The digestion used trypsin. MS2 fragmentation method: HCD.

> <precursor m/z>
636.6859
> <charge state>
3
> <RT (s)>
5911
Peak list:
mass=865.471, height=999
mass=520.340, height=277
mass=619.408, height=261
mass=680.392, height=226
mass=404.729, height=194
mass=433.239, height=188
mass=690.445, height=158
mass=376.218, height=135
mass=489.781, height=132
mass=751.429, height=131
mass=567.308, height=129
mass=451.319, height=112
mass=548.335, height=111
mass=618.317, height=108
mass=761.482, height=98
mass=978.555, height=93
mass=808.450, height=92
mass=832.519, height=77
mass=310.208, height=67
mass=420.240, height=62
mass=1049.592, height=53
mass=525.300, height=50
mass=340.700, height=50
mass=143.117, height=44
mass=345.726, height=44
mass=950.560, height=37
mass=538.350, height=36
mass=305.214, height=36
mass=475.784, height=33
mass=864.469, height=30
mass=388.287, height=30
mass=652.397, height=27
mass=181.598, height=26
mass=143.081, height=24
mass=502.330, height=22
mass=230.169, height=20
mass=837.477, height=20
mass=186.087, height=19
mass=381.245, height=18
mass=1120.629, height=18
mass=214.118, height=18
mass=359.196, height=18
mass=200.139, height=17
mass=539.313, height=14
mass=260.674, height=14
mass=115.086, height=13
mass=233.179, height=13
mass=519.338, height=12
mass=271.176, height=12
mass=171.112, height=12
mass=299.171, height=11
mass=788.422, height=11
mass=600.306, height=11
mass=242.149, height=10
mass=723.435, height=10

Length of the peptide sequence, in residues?
A total of 13 residues.

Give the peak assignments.
ion	m/z
internal-AA-CO	115.086
internal-AA	143.081
internal-GI-CO	143.117
internal-GI	171.112
internal-AGG	186.087
internal-AAA	214.118
internal-LAG	242.149
y2-H3PO4++	260.674
internal-LAGG	299.171
tag ion	305.214
y3-H3PO4++	310.208
y4-H3PO4++	345.726
y3++	359.196
y5-H3PO4++	381.245
b1	420.240
y1	451.319
y2-H3PO4	520.340
a2	539.313
b2	567.308
y2-H2O	600.306
y2	618.317
y3-H3PO4	619.408
a3	652.397
b3	680.392
y4-H3PO4	690.445
a4	723.435
b4	751.429
y5-H3PO4	761.482
y4	788.422
b5	808.450
y6-H3PO4	832.519
a6	837.477
b6	865.471
a7	950.560
b7	978.555
b8	1049.592
b9	1120.629

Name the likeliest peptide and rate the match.
  [TMTpro]-DFLAGGIAAAVS[Phospho]K[TMTpro] (prob. 0.99)

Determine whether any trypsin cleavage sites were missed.
It has none.